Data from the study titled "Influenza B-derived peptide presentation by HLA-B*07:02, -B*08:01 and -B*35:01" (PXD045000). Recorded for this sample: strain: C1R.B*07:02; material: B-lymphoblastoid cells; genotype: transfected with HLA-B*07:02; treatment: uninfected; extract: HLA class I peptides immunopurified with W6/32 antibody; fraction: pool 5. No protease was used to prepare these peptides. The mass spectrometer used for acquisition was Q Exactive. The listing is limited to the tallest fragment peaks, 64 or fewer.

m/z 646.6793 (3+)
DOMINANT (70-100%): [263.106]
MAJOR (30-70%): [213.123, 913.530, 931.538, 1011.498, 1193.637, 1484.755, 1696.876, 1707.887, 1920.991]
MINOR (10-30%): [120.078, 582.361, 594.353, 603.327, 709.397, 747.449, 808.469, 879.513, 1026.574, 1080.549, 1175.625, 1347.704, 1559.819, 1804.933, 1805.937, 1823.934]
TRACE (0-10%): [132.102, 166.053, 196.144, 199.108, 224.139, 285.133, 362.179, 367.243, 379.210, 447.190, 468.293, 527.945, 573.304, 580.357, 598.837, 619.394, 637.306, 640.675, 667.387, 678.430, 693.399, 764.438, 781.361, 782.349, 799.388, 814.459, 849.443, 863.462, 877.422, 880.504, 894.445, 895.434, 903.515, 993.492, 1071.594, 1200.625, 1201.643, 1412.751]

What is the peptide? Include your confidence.
QLHFEGSLFAVDRPKPP, 0.99

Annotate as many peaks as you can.
213.123 = y2; 709.397 = y6; 808.469 = y7; 879.513 = y8; 1026.574 = y9; 1412.751 = y13; 1559.819 = y14; 1696.876 = y15; 379.210 = b3; 863.462 = b15²⁺; 224.139 = b2-H2O; 362.179 = b3-NH3; 637.306 = b5-H2O; 781.361 = b7-H2O; 782.349 = b7-NH3; 894.445 = b8-H2O; 895.434 = b8-NH3; 1707.887 = b15-H2O; 1804.933 = b16-H2O; 1805.937 = b16-NH3; 640.675 = precursor-H2O³⁺; 120.078 = imm. F